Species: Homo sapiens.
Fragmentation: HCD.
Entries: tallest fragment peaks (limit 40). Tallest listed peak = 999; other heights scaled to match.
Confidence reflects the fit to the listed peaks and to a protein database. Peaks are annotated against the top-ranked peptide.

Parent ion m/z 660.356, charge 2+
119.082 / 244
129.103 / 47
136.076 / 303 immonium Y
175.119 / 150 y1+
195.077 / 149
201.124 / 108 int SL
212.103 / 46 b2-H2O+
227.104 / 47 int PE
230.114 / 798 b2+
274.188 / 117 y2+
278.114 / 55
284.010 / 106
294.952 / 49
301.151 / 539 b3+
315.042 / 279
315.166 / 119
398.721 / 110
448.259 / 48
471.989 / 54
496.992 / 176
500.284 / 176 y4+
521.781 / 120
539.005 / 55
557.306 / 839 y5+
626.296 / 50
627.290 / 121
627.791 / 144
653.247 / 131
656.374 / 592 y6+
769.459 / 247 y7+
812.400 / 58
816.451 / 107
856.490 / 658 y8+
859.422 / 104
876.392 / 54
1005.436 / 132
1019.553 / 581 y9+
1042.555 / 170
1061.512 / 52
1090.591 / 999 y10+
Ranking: {"TQAYSLVGPEVR": 0.99}
Elemental formula: C58H94N16O19
Calculated mass: 1318.6881 Da
Matched intensity: 69%
Cleavages seen: 9 of 11
Precursor neutral mass: 1318.697 Da